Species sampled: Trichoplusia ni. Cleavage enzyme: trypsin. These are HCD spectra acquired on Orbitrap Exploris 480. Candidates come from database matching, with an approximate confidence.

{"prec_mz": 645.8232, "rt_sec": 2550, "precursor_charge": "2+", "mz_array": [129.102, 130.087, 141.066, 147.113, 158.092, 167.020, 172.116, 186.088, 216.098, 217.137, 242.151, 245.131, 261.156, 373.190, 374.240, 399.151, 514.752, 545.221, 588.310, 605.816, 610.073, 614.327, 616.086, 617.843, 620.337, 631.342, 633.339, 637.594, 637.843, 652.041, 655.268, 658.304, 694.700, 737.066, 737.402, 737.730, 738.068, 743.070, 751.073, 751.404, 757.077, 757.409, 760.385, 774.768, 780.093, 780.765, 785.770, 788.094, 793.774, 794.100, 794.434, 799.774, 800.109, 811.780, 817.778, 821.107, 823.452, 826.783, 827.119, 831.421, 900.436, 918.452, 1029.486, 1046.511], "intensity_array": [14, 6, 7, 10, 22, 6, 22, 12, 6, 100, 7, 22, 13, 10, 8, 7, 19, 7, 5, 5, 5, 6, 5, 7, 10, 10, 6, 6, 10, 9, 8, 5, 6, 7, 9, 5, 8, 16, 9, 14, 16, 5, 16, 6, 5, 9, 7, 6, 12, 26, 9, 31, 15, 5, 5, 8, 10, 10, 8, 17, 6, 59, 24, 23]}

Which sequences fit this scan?
MLQSAEEQLNK
Reliability: very high, 99%

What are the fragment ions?
147.113 y1; 261.156 y2; 374.240 y3; 631.342 y5; 760.385 y6; 831.421 y7; 918.452 y8; 1046.511 y9; 245.131 b2; 373.190 b3; 129.102 y1-H2O; 130.087 y1-NH3; 900.436 y8-H2O; 1029.486 y9-NH3; 514.752 y9-H2O++; 217.137 a2; 216.098 QS internal; 242.151 LQ internal

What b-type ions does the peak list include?
b2 and b3.